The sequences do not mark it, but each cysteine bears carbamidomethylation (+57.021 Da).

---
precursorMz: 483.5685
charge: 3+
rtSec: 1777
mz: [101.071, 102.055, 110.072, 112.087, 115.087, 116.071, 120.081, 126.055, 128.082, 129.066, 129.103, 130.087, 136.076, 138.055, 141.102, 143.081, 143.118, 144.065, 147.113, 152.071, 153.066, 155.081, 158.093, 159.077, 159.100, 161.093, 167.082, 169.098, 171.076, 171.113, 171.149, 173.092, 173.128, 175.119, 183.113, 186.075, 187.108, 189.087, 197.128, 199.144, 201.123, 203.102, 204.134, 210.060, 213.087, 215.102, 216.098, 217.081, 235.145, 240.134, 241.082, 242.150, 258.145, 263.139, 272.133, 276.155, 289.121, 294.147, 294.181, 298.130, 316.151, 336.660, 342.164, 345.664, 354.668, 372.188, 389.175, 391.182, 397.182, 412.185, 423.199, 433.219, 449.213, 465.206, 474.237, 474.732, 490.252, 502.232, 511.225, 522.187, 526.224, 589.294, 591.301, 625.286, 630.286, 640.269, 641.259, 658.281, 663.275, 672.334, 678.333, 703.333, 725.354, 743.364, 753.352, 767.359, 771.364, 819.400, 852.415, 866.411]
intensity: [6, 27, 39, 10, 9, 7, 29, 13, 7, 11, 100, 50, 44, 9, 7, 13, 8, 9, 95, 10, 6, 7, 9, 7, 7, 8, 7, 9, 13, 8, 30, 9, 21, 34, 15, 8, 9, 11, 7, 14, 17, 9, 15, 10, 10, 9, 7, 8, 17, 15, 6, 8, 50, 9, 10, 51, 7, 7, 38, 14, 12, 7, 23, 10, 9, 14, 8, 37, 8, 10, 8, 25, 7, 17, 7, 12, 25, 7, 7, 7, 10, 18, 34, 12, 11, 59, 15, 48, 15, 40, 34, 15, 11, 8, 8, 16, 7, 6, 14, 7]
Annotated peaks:
mz,ion
102.06,a1
112.09,R-NH3 immonium
129.10,y1-H2O
130.09,y1-NH3
147.11,y1
241.08,b2-H2O
258.15,y2-H2O
276.16,y2
316.15,internal-TVD
391.18,y3
397.18,b3-H2O
490.25,y4
526.22,b4-H2O
591.30,y5
630.29,a5
640.27,b5-H2O
641.26,b5-NH3
658.28,b5
678.33,y6
753.35,b6-H2O
771.36,b6
Peptide call: EERENLSTVDEK
Conf.: 99%
Modifications: none
Theoretical neutral mass: 1447.6791 Da
Error: +3.2 ppm
Bonds covered: 7 of 11
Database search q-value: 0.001
Protein match: Proteoglycan 4 (CELE_ZC449.5, Q23330)
Residues: 449-460

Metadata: The study covers Caenorhabditis elegans and Homo sapiens. The digesting enzyme was trypsin. Instrument: Q Exactive HF; fragmentation: HCD.